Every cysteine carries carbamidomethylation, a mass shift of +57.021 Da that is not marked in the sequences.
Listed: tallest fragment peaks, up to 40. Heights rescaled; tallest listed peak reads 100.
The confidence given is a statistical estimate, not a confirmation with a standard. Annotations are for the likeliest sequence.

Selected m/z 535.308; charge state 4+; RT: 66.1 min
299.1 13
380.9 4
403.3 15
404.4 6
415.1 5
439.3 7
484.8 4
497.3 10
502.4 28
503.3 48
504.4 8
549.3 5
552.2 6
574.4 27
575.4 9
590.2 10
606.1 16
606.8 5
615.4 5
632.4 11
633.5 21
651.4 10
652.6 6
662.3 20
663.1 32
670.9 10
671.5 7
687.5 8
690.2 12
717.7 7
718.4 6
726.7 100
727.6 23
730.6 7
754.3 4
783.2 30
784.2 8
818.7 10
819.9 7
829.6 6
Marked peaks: b12++ = 726.7; y4 = 503.3; b13++ = 783.2; y5 = 574.4; y11++ = 633.5; b11++ = 662.3; b10++ = 606.1; y12++ = 690.2; b5 = 632.4; b14++ = 818.7; y10++ = 590.2; y5 iso1 = 575.4; y6 = 687.5; y4 iso1 = 504.4; b9++ = 549.3; b5-NH3 = 615.4; y13++ = 754.3; b6++ = 380.9
Sequences that fit:
1. VRNFDQLSHLLQIAVEKK: almost certain
Calculated mass: 2137.2008 Da; Backbone bonds with an ion: 10 of 17; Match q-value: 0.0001; Protein match: Outer dynein arm docking complex subunit 2 (ARMC4, A0A8V0XG65); Protein's organism: Gallus gallus

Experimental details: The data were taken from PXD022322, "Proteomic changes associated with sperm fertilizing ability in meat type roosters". Taxonomy: Gallus gallus. Sample conditions: material: spermatozoa. Proteolysis: trypsin. Acquisition instrument: LTQ Orbitrap Velos. Low-resolution MS/MS; allow 0.5 m/z on fragment masses.